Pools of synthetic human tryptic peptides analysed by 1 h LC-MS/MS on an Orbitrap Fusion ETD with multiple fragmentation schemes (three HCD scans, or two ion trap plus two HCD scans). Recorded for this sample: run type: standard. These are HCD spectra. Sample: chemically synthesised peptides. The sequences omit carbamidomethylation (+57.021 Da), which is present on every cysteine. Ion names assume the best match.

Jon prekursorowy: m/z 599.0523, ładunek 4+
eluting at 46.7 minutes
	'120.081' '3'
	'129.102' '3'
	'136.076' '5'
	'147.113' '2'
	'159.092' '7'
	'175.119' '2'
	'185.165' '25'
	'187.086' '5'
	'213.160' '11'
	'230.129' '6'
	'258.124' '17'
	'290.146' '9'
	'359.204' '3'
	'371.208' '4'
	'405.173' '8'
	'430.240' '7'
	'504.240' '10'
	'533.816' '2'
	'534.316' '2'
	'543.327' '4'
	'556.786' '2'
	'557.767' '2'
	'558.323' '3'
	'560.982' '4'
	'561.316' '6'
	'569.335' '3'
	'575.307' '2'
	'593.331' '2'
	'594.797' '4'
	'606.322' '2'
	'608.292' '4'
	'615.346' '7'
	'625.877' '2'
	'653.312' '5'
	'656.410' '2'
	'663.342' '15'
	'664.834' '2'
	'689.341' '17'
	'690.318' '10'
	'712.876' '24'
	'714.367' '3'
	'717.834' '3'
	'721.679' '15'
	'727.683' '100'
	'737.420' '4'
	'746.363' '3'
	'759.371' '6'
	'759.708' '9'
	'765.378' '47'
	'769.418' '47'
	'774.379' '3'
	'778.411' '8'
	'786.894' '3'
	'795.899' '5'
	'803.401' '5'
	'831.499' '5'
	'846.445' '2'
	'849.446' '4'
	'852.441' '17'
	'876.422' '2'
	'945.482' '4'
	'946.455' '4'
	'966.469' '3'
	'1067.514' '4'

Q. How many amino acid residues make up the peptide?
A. A total of 19 residues.

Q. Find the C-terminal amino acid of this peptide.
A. Arginine (R)

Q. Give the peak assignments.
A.
mz,ion
175.119,y1 +R
290.146,y2 +D
405.173,y3 +D
504.240,y4 +V
690.318,y5 +W
803.401,y6 +L
966.469,y7 +Y
1067.514,y8 +T
653.312,y10^2+ +TH
717.834,y11^2+ +E
774.379,y12^2+ +L
689.341,y16^3+
727.683,y17^3+ +D
765.378,y18^3+ +L
213.160,b2 +VL
846.445,b7
714.367,b12^2+
795.899,b13^2+ +Y
852.441,b14^2+ +L
945.482,b15^2+ +W
786.894,b13-H2O^2+
185.165,a2
594.797,precursor-NH3^4+
120.081,imm F
136.076,imm Y
159.092,imm W

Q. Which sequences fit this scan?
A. {"VLDFRNTLETHTYLWVDDR": 0.99}

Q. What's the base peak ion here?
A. The signal at m/z 727.683 is annotated y17^3+: the last 17 residues (DFRNTLETHTYLWVDDR), charge 3+.

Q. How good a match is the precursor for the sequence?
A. Theoretical m/z 599.0526; mass error -0.4 ppm.